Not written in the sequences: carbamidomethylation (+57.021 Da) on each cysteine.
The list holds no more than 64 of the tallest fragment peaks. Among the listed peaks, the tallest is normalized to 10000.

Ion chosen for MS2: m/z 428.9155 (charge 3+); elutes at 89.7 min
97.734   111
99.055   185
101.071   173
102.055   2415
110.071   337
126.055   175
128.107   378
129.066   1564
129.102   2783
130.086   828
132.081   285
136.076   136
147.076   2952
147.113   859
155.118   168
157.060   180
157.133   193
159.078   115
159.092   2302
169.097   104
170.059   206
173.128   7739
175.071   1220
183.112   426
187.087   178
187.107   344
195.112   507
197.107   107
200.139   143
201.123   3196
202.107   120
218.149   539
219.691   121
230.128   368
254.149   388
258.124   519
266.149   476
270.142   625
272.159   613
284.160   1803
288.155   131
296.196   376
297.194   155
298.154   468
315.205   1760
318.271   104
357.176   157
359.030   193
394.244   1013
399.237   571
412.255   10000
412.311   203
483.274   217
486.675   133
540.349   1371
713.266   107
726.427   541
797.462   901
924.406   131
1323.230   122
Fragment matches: 129.102: y1-18; 130.086: y1-17; 147.076: a2; 147.113: y1; 157.060: b2-18; 159.092: W immonium; 169.097: internal PA; 175.071: b2; 195.112: internal PP; 200.139: y2-18; 201.123: y2-17; 218.149: y2; 230.128: internal AW-28; 254.149: internal SLA-18; 258.124: internal AW; 266.149: internal PPA; 270.142: b3-18; 272.159: internal SLA; 288.155: b3; 297.194: y3-18; 315.205: y3; 357.176: b4-18; 394.244: y4-18; 399.237: y7^2; 412.255: y4; 483.274: internal AWKP; 540.349: y5; 726.427: y6; 797.462: y7
Rank 1: SSISLAWKPPAK, 0.99
Calculated mass: 1283.7238 Da
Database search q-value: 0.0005
Protein: Titin (Ttn, A2ASS6)
Residues: 17508-17519
Measured neutral mass: 1283.725 Da
Order not fixed by the main ion series: S4-L5

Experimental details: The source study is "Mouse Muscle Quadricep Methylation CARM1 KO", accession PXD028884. The sample was taken from Mus musculus. Conditions of this sample: material: quadriceps muscle; genotype: CARM1 muscle knockout; extract: monomethyl arginine immunoaffinity enrichment. Proteolysis was carried out with trypsin. Instrument and fragmentation method: Q Exactive HF, HCD.